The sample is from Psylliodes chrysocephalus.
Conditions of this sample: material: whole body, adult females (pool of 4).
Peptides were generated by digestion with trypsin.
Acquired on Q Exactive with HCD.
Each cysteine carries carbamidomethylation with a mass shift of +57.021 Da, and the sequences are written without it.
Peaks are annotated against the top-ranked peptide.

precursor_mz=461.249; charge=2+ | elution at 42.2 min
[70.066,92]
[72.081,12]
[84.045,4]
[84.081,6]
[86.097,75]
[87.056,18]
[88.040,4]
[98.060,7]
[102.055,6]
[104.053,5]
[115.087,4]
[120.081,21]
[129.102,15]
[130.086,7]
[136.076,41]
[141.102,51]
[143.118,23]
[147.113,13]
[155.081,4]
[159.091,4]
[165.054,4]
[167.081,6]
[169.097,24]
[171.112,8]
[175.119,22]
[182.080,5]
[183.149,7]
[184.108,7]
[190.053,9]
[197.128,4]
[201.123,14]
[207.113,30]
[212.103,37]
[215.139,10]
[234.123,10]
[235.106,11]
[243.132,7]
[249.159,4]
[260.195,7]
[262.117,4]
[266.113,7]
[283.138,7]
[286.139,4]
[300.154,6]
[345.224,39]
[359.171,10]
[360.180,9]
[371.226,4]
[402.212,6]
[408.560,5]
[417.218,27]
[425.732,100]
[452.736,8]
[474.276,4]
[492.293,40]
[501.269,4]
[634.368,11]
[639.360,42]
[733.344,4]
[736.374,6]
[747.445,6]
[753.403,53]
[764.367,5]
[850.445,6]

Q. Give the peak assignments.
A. 175.119: y1 +R; 345.224: y3 +GI; 492.293: y4 +F; 639.360: y5 +F; 753.403: y6 +N; 425.732: y7++ +P; 169.097: b2 +AP; 283.138: b3 +N; 736.374: y6-NH3; 417.218: y7-NH3++; 266.113: b3-NH3; 141.102: a2; 452.736: parent-NH3++; 143.118: int(GI-CO); 171.112: int(GI); 184.108: int(PN-CO); 212.103: int(PN); 234.123: int(NF-CO); 262.117: int(NF); 359.171: int(PNF); 70.066: imm(P); 86.097: imm(L/I); 87.056: imm(N); 120.081: imm(F)

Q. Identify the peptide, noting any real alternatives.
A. APNFFGIR
Match probability: 99%
Next best: -

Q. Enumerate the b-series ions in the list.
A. b2 and b3.

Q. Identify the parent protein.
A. Putative inorganic phosphate cotransporter (PSYICH_LOCUS8770, A0A9P0CY07), residues 12 to 19.